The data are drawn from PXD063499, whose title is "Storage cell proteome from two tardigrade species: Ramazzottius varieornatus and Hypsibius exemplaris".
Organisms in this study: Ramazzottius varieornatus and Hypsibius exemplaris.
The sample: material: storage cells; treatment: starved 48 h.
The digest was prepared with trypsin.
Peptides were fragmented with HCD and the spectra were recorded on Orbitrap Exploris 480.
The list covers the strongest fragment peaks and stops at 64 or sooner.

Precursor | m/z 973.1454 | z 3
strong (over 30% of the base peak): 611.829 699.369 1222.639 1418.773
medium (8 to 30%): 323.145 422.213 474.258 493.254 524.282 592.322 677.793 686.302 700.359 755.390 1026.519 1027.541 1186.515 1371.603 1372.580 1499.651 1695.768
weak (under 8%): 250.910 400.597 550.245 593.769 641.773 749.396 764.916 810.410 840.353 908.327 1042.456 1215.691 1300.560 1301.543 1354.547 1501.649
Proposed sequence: NAHVAVYGDDGSNAQPVPVAQQPQPTEK (secure)
Modifications: none | Chemical formula: C125H193N37O44 | Monoisotopic mass: 2916.4002 Da | Error: +4.8 ppm | Matched intensity: 86% | Backbone bonds with an ion: 15 of 27 | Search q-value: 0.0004 | From protein: Uncharacterized protein (BV898_16027, A0A9X6NF34) | Protein positions: 43-70 | Taxon: Hypsibius exemplaris | Neutral mass: 2916.414 Da | Residues whose order the peaks leave open: N1-H3, G8-D10, P16-V17, P18-V19, A20-Q22, P23-Q24, P25-K28
Peak labels: 474.258 = y4, 699.369 = y6 +PQ, 1026.519 = y9 +AQQ, 1222.639 = y11 +PV, 611.829 = y11(2+), 1418.773 = y13 +PV, 323.145 = b3 +NAH, 422.213 = b4 +V, 493.254 = b5 +A, 592.322 = b6 +V, 755.390 = b7 +Y, 1042.456 = b10 +GDD, 550.245 = b11(2+) +G, 1186.515 = b12 +S, 593.769 = b12(2+), 1300.560 = b13 +N, 1371.603 = b14 +A, 686.302 = b14(2+), 1499.651 = b15 +Q, 1695.768 = b17 +PV, 810.410 = y7-NH3, 764.916 = y14-H2O(2+), 641.773 = b13-H2O(2+), 1354.547 = b14-NH3, 677.793 = b14-NH3(2+), 524.282 = int. PVAQQ